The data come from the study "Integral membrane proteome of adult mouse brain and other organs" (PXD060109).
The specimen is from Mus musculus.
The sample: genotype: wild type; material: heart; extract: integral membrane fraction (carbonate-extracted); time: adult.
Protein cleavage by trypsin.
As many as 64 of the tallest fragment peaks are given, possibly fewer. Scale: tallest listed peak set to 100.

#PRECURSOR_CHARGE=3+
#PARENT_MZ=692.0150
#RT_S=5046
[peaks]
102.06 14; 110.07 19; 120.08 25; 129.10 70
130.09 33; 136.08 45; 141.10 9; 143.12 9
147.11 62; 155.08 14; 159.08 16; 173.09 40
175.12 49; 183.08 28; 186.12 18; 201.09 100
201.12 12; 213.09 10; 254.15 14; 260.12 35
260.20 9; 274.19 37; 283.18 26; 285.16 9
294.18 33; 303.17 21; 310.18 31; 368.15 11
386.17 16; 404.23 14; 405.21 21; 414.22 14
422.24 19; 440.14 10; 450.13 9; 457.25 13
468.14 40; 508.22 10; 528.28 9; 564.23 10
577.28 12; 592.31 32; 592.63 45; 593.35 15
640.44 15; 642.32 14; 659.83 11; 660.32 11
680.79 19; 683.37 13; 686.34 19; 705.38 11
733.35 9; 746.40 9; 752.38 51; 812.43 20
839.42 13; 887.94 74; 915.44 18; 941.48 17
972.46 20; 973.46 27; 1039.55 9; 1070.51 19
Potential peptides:
1. EAVPKMYK[Carbamidomethyl]EEGLNAFYK (0.35)
2. EAVPK[Carbamidomethyl]MYKEEGLNAFYK (0.30)
Measured neutral mass: 2073.023 Da
Annotated peaks (first sequence): 102.06 [a1] | 120.08 [F immonium] | 129.10 [y1-H2O] | 130.09 [y1-NH3] | 136.08 [Y immonium] | 147.11 [y1] | 173.09 [a2] | 183.08 [b2-H2O] | 201.09 [b2] | 254.15 [b5-H2O++] | 285.16 [internal GLN] | 310.18 [y2] | 457.25 [y3] | 528.28 [y4] | 642.32 [y5] | 660.32 [b11++] | 686.34 [prec-NH3+++] | 705.38 [internal PKMYK[Carbamidomethyl]] | 812.43 [y7] | 839.42 [y13++] | 887.94 [y14++] | 941.48 [y8] | 1070.51 [y9]